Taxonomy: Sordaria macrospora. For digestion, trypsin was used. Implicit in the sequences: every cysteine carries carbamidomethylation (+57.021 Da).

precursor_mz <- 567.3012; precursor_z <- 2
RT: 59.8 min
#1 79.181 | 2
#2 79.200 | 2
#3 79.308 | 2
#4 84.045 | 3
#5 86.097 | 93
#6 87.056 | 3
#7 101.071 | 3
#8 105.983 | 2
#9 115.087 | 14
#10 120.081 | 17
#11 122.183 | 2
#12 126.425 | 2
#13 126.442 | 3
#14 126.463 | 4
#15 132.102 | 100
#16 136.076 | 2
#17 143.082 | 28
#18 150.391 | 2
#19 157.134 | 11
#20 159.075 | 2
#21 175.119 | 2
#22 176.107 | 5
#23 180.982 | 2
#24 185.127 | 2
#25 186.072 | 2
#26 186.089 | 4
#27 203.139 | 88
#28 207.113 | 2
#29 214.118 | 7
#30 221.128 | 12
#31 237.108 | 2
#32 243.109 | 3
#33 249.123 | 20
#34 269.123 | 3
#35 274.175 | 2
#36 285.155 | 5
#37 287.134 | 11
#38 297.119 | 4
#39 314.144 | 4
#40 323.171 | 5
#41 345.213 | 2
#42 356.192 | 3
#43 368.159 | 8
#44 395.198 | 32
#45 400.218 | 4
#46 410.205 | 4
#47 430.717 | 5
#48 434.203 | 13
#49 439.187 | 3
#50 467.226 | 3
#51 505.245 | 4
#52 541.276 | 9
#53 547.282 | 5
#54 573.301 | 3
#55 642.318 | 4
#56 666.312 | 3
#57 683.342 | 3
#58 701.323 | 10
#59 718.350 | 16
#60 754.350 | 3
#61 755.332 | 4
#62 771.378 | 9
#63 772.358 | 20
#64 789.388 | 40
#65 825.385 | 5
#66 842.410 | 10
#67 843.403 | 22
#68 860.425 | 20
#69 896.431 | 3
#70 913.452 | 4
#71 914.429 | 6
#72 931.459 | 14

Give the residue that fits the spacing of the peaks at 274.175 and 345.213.
The observed gap, 71.038, agrees with the residue mass of alanine (A), 71.037.

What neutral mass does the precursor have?
That works out to 1132.588 Da: (m/z − 1.00728) × 2.

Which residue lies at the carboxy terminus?
It is leucine or isoleucine (L/I).

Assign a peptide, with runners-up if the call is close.
FTGQLGNAAAAL 99%

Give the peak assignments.
- Imm-Q-NH3, 84.045
- Imm-L/I, 86.097
- Imm-N, 87.056
- Imm-Q, 101.071
- int AA-CO, 115.087
- Imm-F, 120.081
- y(1), 132.102
- int AA, 143.082
- int TG, 159.075
- y(2)-H2O, 185.127
- int GQ, 186.089
- y(2), 203.139
- int AAA, 214.118
- a(2), 221.128
- int GNA, 243.109
- b(2), 249.123
- int TGQ-H2O, 269.123
- y(3), 274.175
- int LGN, 285.155
- int TGQ, 287.134
- int GNAA, 314.144
- y(4), 345.213
- int GQLG, 356.192
- int TGQL, 400.218
- b(4), 434.203
- b(5), 547.282
- b(7)-NH3, 701.323
- b(7), 718.350
- b(8)-H2O, 771.378
- b(8)-NH3, 772.358
- b(8), 789.388
- b(9)-H2O, 842.410
- b(9)-NH3, 843.403
- b(9), 860.425
- b(10)-H2O, 913.452
- b(10)-NH3, 914.429
- b(10), 931.459

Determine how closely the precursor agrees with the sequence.
Theoretical m/z 567.3011; mass error +0.2 ppm.

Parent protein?
CsbD-like domain-containing protein (SMACR_07519, A0A8S8ZYG0), residues 131 to 142.

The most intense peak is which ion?
It is y(1) at m/z 132.102: the last residue (L), charge 1+.

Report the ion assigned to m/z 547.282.
It is b(5) at m/z 547.282: the first 5 residues (FTGQL), charge 1+.